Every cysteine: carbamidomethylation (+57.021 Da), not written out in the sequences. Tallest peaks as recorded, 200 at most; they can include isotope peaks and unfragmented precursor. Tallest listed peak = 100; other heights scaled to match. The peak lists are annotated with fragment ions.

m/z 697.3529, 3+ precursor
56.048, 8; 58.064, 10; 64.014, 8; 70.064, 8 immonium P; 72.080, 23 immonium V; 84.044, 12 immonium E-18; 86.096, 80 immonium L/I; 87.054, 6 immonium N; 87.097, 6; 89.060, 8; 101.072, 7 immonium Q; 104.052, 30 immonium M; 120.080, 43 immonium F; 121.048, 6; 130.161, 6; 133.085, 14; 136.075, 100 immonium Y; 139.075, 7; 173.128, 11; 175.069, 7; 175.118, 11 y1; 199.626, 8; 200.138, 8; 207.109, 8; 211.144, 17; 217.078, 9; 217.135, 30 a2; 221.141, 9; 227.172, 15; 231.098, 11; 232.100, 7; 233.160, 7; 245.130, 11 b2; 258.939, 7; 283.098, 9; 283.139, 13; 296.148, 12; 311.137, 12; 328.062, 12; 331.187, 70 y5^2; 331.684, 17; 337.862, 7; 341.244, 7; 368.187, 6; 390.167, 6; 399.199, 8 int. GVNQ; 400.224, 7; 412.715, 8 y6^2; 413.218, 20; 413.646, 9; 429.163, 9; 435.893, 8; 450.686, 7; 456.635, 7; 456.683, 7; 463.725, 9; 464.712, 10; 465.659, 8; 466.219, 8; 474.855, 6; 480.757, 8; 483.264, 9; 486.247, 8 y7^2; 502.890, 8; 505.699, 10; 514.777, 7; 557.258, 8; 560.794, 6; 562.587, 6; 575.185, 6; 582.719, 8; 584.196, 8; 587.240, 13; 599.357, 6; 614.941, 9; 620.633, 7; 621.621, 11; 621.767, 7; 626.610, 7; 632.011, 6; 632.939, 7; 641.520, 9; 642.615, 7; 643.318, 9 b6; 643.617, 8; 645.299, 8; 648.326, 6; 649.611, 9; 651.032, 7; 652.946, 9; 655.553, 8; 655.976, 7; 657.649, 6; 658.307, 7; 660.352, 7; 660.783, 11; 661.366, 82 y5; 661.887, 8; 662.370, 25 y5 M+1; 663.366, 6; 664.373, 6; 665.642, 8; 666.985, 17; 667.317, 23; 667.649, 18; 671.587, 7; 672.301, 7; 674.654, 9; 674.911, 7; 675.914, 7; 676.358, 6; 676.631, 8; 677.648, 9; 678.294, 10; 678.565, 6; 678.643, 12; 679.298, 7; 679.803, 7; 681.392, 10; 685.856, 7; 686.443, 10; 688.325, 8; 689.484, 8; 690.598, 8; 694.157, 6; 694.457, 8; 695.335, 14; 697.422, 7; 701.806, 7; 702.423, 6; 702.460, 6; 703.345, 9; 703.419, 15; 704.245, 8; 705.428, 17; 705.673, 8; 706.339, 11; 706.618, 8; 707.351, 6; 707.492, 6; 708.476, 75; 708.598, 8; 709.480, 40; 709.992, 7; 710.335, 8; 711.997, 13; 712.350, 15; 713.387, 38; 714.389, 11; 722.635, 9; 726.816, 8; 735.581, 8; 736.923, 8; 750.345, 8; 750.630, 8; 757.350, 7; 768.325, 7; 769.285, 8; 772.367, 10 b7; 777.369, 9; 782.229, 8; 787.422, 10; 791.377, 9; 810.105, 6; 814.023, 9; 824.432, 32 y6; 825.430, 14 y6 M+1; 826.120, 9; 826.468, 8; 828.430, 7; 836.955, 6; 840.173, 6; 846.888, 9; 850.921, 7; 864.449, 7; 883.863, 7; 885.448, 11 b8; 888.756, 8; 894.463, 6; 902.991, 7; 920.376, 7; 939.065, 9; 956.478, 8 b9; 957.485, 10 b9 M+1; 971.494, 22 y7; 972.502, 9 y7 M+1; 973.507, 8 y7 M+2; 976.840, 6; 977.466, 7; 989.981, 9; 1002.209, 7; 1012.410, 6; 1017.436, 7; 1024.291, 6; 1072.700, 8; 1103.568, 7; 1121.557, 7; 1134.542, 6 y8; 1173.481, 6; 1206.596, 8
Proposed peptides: {"MIGVNQELAYFYPELFR": "almost certain"}
Mods: none
Monoisotopic mass: 2089.0343 Da
Explained intensity: 31%
Cleavages seen: 9 of 16
Protein match: Alpha-S1-casein (CSN1S1, P02662)
Position in protein: 150-166
Species: Bos taurus
Precursor neutral mass: 2089.037 Da
Specificity: one end was not made by the enzyme
Order not fixed by the main ion series: M1-I2, G3-Q6, P13-F16

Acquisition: Proteolytic enzyme: trypsin. Fragmentation type: CID.